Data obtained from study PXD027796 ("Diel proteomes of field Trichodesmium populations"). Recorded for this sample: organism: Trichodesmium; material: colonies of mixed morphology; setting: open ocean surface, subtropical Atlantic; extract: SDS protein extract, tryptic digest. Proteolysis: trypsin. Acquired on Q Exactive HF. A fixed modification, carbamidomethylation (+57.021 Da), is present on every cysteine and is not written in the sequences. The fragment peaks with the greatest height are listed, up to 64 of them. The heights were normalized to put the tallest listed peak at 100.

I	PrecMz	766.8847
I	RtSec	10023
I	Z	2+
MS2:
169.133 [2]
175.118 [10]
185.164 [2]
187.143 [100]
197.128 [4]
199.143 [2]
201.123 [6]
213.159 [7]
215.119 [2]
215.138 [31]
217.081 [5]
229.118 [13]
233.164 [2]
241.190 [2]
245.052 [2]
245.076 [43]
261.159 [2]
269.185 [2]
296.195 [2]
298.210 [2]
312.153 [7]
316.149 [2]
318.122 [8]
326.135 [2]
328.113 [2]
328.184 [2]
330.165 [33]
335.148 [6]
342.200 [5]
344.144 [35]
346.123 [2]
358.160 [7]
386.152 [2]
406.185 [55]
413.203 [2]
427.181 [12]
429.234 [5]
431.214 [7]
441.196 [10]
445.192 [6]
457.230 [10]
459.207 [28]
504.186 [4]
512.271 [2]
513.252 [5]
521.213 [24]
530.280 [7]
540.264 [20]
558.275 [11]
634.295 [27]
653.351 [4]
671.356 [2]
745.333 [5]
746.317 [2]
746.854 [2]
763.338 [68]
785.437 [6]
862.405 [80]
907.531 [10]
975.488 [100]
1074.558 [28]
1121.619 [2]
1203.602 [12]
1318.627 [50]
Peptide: TIDEVLVEIDACR
Certainty: 99%
Modifications: only the fixed ones
Formula: C64H109N17O24S
Error: -0.2 ppm
Intensity explained: 91%
Bonds covered: 11 of 12
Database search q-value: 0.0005
Neutral mass: 1531.755 Da
What each peak is: {"175.118": "y1", "185.164": "internal VL-CO", "187.143": "a2", "197.128": "b2-H2O", "201.123": "internal ID-CO", "213.159": "internal VL", "215.138": "b2", "217.081": "internal DE-CO", "229.118": "internal ID", "245.076": "internal DE", "312.153": "b3-H2O", "318.122": "y2-NH3", "326.135": "internal DEV-H2O", "330.165": "b3", "335.148": "y2", "342.200": "internal EVL", "344.144": "internal DEV", "358.160": "internal IDE", "406.185": "y3", "431.214": "a4", "441.196": "b4-H2O", "457.230": "internal IDEV", "459.207": "b4", "504.186": "y4-NH3", "521.213": "y4", "530.280": "a5", "540.264": "b5-H2O", "558.275": "b5", "634.295": "y5", "653.351": "b6-H2O", "671.356": "b6", "745.333": "y6-H2O", "746.317": "y6-NH3", "763.338": "y6", "862.405": "y7", "975.488": "y8", "1074.558": "y9", "1203.602": "y10", "1318.627": "y11"}